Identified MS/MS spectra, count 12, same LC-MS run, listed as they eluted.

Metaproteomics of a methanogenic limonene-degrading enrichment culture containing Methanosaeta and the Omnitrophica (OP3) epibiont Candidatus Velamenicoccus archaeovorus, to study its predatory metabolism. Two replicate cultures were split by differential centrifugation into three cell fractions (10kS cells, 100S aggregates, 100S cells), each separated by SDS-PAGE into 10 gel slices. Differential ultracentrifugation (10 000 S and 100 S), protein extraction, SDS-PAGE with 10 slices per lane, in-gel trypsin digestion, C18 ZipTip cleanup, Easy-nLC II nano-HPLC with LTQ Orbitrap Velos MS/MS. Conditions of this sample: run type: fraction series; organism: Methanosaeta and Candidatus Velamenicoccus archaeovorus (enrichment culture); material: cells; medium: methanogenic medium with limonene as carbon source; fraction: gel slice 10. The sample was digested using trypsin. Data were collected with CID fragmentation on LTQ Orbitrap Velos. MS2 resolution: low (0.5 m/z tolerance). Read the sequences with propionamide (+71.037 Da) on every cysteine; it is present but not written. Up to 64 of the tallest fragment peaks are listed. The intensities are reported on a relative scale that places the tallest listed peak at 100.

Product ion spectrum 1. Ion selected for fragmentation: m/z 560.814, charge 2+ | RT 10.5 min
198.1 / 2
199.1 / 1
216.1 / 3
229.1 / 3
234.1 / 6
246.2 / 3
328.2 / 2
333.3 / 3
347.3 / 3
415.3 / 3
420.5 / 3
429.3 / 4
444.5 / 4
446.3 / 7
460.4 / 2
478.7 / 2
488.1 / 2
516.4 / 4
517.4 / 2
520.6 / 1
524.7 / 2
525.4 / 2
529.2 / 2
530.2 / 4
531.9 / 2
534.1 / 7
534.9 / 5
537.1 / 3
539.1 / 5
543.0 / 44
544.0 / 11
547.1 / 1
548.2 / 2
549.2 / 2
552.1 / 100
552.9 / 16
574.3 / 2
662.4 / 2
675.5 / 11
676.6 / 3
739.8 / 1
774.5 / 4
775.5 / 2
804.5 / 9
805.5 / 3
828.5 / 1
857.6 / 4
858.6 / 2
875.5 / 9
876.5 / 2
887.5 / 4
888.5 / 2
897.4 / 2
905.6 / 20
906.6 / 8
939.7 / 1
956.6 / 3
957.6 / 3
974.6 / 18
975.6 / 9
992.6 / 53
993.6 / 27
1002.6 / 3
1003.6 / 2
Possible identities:
1. KSTETNITVK, probability 99%
Explained peaks:
mz,ion
216.1,b2
246.2,y2
347.3,y3
429.3,b4-NH3
446.3,b4
460.4,y4
552.1,prec-H2O(2+)
675.5,y6
676.6,y6 iso1
774.5,b7
775.5,b7 iso1
804.5,y7
805.5,y7 iso1
857.6,b8-H2O
875.5,b8
876.5,b8 iso1
887.5,y8-H2O
905.6,y8
906.6,y8 iso1
956.6,b9-H2O
974.6,b9
992.6,y9
993.6,y9 iso1

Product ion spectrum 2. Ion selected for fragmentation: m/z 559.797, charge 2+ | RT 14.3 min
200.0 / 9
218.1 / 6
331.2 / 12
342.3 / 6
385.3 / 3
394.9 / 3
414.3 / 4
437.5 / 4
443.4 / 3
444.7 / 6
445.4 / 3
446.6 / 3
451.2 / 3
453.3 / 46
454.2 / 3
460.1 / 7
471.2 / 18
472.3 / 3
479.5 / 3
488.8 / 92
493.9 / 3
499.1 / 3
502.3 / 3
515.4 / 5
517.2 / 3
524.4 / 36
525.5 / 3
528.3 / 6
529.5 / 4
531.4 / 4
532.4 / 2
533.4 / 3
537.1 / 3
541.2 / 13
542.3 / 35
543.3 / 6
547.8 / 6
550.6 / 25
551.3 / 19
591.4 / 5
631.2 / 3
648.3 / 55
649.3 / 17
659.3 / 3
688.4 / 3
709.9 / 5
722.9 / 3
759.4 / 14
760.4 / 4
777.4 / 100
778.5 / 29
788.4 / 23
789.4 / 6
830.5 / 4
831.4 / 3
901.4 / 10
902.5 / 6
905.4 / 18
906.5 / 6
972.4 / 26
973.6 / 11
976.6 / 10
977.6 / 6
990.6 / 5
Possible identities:
1. AAAKEGMELAK, probability 99%
Explained peaks:
mz,ion
200.0,y2-H2O
218.1,y2
331.2,y3
342.3,b4
453.3,y8(2+)
471.2,b5
472.3,b5 iso1
488.8,y9(2+)
524.4,y10(2+)
528.3,b6
550.6,prec-H2O(2+)
591.4,y5
648.3,y6
649.3,y6 iso1
659.3,b7
759.4,y7-H2O
777.4,y7
778.5,y7 iso1
788.4,b8
789.4,b8 iso1
901.4,b9
902.5,b9 iso1
905.4,y8
906.5,y8 iso1
972.4,b10
973.6,b10 iso1
976.6,y9
977.6,y9 iso1

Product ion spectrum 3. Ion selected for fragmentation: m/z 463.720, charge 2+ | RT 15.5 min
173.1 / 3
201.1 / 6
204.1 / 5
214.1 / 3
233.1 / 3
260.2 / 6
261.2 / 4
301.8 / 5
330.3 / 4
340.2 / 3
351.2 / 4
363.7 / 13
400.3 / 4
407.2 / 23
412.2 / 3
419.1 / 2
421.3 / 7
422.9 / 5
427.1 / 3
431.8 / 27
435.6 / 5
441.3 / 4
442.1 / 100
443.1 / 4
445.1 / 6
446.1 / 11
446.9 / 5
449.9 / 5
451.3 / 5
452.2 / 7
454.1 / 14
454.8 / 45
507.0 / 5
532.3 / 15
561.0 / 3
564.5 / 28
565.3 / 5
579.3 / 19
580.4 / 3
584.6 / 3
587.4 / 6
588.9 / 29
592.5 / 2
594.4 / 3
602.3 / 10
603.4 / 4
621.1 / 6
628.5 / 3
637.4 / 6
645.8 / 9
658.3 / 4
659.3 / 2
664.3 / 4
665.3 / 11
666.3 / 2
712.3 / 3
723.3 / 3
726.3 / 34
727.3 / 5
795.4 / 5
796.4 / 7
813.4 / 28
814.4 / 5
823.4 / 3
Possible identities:
1. ISM[+15.9949]DIM[+15.9949]GK, probability 99%
Explained peaks:
mz,ion
173.1,a2
201.1,b2
204.1,y2
330.3,b3-H2O
351.2,y3
363.7,y6(2+)
407.2,y7(2+)
445.1,b4-H2O
454.8,prec-H2O(2+)
579.3,y5
580.4,y5 iso1
723.3,b6
726.3,y6
727.3,y6 iso1
795.4,y7-H2O
813.4,y7
814.4,y7 iso1

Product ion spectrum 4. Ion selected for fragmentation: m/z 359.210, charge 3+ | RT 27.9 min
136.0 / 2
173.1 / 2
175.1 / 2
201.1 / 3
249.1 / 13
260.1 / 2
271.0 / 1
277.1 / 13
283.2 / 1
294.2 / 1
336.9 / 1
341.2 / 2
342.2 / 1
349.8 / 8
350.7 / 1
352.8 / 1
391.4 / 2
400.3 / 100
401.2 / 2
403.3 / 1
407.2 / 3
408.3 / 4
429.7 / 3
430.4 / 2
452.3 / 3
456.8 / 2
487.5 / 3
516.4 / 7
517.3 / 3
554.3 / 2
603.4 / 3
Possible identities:
1. YLPDLAAGKK, probability 90%
Explained peaks:
mz,ion
249.1,a2
277.1,b2
400.3,y8(2+)

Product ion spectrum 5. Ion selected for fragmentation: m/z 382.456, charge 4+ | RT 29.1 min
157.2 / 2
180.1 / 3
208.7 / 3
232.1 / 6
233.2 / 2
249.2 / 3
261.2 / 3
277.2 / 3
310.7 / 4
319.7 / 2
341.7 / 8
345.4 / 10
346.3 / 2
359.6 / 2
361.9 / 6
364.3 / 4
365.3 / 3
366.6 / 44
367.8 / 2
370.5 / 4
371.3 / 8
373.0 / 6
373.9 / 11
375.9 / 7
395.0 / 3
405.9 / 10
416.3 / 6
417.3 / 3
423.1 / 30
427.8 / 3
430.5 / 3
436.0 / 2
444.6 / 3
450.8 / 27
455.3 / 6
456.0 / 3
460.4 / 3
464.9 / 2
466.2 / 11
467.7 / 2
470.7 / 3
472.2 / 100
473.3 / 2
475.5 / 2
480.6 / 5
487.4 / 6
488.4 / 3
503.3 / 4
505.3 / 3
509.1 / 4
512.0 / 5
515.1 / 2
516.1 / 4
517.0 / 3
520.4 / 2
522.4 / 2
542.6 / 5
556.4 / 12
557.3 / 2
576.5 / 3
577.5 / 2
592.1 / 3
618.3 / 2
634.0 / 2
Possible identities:
1. IM[+15.9949]DELVKEHALGR, probability 99%
Explained peaks:
mz,ion
232.1,y2
261.2,b2
345.4,y3
405.9,y7(2+)
416.3,y4
423.1,b7(2+) or y11(3+)
472.2,y12(3+)
505.3,b4
556.4,b9(2+)
618.3,b5

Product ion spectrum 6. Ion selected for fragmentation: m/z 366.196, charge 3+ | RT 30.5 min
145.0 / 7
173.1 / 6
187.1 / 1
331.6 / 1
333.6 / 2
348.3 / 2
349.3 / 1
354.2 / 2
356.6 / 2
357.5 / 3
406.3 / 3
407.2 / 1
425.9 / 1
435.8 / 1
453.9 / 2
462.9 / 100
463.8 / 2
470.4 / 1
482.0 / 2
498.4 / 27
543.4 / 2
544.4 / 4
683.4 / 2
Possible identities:
1. TALKEFMEK, probability 99%
Explained peaks:
mz,ion
145.0,a2
173.1,b2
406.3,y6(2+)
462.9,y7(2+)
498.4,y8(2+)
543.4,b5
683.4,y5

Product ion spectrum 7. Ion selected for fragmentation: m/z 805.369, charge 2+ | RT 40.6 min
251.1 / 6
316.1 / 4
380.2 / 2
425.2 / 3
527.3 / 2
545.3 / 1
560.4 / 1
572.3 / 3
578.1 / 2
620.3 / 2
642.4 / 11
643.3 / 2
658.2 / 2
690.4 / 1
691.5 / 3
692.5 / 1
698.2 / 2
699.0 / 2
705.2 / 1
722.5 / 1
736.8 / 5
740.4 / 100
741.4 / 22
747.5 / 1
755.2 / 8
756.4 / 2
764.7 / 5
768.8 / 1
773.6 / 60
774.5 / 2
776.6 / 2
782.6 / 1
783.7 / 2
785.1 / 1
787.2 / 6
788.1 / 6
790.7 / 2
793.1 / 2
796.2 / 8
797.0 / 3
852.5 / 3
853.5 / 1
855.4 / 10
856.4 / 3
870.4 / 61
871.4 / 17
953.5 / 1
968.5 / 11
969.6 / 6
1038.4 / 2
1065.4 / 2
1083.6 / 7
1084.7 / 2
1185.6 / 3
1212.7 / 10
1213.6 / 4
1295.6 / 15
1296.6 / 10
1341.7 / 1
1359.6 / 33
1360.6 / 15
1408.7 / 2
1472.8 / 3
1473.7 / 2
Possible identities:
1. HIM[+15.9949]EDIDPAFYSR, probability 99%
Explained peaks:
mz,ion
251.1,b2
425.2,y3
527.3,b4
572.3,y4
642.4,b5
736.8,y12(2+)
740.4,y6
741.4,y6 iso1
755.2,b6
756.4,b6 iso1
796.2,prec-H2O(2+)
852.5,b7-H2O
853.5,b7-H2O iso1
855.4,y7
856.4,y7 iso1
870.4,b7
871.4,b7 iso1
968.5,y8
969.6,y8 iso1
1038.4,b9
1083.6,y9
1084.7,y9 iso1
1185.6,b10
1212.7,y10
1213.6,y10 iso1
1359.6,y11
1360.6,y11 iso1
1472.8,y12
1473.7,y12 iso1

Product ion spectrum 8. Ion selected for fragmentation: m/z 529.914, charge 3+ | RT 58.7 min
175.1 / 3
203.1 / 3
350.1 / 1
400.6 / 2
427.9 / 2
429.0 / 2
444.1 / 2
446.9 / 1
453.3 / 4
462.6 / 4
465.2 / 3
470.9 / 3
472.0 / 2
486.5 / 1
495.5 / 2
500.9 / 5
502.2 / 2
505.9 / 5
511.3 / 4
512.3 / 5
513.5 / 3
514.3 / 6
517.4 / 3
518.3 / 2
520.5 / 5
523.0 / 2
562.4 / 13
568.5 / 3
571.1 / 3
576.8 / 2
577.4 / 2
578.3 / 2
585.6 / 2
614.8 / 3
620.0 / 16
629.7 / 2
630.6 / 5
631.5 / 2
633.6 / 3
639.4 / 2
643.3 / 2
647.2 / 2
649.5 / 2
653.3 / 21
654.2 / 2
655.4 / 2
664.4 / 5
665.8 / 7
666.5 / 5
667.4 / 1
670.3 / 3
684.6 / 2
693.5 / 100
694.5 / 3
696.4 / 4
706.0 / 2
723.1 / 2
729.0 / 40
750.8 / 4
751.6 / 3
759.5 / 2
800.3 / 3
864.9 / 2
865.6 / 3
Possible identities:
1. MAFDIKDAGGEMFR, probability 99%
Explained peaks:
mz,ion
203.1,b2
453.3,y3
465.2,b4
505.9,y9(2+)
562.4,y10(2+)
568.5,b11(2+)
620.0,y11(2+)
693.5,y12(2+)
696.4,y6
729.0,y13(2+)

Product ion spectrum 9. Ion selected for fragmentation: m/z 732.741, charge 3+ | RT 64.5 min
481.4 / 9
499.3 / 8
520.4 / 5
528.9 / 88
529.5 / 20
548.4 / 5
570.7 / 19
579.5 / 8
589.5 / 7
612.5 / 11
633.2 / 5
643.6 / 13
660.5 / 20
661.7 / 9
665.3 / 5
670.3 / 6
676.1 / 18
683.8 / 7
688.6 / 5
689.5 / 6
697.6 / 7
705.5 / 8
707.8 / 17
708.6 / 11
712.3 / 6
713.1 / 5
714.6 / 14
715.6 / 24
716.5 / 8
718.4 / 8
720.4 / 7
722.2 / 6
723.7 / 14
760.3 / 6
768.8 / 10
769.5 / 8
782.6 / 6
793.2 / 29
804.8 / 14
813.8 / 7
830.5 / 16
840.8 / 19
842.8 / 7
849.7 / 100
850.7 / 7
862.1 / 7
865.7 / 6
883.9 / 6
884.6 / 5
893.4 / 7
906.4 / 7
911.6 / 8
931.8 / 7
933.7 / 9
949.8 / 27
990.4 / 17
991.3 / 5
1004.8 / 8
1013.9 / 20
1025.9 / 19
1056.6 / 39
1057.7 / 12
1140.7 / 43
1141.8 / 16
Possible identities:
1. GIQSIIIGEKTPEGLAEELAK, probability 99%
Explained peaks:
mz,ion
481.4,b5-H2O
499.3,b5
528.9,y10(2+)
579.5,y11(2+)
612.5,b6
643.6,y12(2+)
660.5,y6
661.7,y6 iso1
697.6,a7
707.8,y13(2+) or y20-H2O(3+)
782.6,b8
793.2,y15(2+)
804.8,b16(2+)
830.5,y8
849.7,y16(2+)
911.6,b9
933.7,b18(2+)
949.8,y18(2+)
990.4,b19(2+)
1013.9,y19(2+)
1025.9,b20(2+)
1056.6,y10
1057.7,y10 iso1
1140.7,b11
1141.8,b11 iso1

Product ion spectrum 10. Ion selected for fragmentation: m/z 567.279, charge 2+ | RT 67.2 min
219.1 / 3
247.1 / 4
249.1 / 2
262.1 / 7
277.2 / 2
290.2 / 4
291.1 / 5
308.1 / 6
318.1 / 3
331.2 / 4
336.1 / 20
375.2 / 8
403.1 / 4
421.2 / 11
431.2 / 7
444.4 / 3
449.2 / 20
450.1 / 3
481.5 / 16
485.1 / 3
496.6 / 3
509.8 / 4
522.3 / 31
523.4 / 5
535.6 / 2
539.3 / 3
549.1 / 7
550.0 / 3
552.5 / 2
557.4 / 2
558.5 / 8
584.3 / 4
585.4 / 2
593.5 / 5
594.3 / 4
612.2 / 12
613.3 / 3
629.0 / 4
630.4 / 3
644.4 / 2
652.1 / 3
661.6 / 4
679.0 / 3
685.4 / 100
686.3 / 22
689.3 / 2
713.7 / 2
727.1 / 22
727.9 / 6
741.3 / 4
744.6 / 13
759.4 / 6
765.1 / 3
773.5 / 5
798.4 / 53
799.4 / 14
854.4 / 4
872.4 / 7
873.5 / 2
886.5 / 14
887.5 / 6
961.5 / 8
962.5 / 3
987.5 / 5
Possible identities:
1. DGYLYFLDK, probability 99%
Explained peaks:
mz,ion
262.1,y2
308.1,a3
318.1,b3-H2O
336.1,b3
375.2,y3
421.2,a4
431.2,b4-H2O
449.2,b4
450.1,b4 iso1
481.5,y7(2+)
522.3,y4
523.4,y4 iso1
612.2,b5
613.3,b5 iso1
685.4,y5
686.3,y5 iso1
741.3,b6-H2O
759.4,b6
798.4,y6
799.4,y6 iso1
854.4,b7-H2O
872.4,b7
873.5,b7 iso1
961.5,y7
962.5,y7 iso1
987.5,b8

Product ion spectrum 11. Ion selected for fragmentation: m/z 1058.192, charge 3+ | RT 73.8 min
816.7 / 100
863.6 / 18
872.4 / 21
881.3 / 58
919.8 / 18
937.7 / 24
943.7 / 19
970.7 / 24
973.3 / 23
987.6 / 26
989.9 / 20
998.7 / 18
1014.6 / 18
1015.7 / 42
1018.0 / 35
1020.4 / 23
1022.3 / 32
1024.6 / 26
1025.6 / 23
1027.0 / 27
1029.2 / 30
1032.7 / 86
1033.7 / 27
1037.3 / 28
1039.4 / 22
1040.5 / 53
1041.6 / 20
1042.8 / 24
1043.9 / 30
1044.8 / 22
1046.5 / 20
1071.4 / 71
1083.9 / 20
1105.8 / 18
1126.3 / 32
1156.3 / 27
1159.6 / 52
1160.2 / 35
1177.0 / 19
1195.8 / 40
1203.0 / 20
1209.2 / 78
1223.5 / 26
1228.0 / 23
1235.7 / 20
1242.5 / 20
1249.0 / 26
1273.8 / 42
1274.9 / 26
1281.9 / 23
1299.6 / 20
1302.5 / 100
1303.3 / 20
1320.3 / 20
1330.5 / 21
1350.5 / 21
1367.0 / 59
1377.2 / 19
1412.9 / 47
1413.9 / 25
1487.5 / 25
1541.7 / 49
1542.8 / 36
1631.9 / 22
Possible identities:
1. AEEIAYGQGLPAVIEPNM[+15.9949]PM[+15.9949]IDAIVEDVR, probability 90%
Explained peaks:
mz,ion
816.7,y14(2+)
881.3,y15(2+)
937.7,y16(2+)
1014.6,b10-H2O
1032.7,b10
1033.7,b10 iso1
1071.4,y19(2+)
1156.3,y21(2+)
1249.0,y23(2+)
1273.8,y11
1274.9,y11 iso1
1299.6,b13
1330.5,y24(2+)
1412.9,b14
1413.9,b14 iso1
1541.7,b15
1542.8,b15 iso1
1631.9,y14

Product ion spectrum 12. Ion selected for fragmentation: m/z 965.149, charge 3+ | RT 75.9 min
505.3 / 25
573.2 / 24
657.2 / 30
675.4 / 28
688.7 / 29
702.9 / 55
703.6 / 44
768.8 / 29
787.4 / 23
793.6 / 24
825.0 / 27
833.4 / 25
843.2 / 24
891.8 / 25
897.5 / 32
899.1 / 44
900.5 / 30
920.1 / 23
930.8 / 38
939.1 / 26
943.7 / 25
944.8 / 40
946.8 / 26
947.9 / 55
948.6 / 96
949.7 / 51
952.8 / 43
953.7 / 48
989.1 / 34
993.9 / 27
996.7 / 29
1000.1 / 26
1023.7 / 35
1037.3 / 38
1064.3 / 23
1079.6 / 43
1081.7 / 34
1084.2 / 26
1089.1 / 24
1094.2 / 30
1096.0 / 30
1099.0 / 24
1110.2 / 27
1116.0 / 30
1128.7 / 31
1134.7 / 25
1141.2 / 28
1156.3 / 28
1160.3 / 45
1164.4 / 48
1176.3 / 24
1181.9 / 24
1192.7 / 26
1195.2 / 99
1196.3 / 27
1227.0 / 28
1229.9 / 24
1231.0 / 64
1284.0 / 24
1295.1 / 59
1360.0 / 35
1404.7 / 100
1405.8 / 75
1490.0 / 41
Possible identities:
1. SFKPDLVLMDVLMPDLMGSEVAAQMR, probability 99%
Explained peaks:
mz,ion
505.3,y4
675.4,y6
702.9,y13(2+)
768.8,y14(2+)
787.4,b7 or y7-NH3
825.0,y15(2+)
900.5,b8
948.6,y9
949.7,y9 iso1
1079.6,y10
1110.2,b20(2+)
1128.7,b10-H2O
1192.7,y11
1195.2,b22(2+)
1231.0,b23(2+)
1295.1,b24(2+)
1404.7,y13
1405.8,y13 iso1
1490.0,b13